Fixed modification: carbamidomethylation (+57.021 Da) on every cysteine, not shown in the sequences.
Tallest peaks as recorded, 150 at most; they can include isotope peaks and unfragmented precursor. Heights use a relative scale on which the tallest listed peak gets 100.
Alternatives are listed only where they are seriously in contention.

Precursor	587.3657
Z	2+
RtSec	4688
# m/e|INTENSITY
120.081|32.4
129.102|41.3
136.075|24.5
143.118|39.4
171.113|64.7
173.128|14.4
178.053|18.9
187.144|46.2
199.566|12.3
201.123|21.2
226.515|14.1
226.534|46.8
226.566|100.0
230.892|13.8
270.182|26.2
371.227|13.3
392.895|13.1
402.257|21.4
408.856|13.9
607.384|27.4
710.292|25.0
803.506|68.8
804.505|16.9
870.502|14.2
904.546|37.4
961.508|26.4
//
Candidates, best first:
#1 VAVTPVTLFVK: good, 90%
Modifications: none; Formula: C57H96N12O14; Explained intensity: 54%; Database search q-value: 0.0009; Order not shown by the fragments: V1-A2, P5-V6, T7-K11
Ion assignments: immonium F = 120.081, y1-H2O = 129.102, a2 = 143.118, b2 = 171.113, internal-VT-CO = 173.128, internal-VT = 201.123, b3 = 270.182, b4 = 371.227, y7 2+ = 402.257, y5 = 607.384, y7 = 803.506, y7 M+1 = 804.505, y8 = 904.546

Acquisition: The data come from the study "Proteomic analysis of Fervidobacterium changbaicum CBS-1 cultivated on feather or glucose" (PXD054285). Origin (species): Fervidobacterium changbaicum. Recorded for this sample: strain: CBS-1; genome: CP026721. Proteolytic enzyme: trypsin. The mass spectrometer was Orbitrap Exploris 480.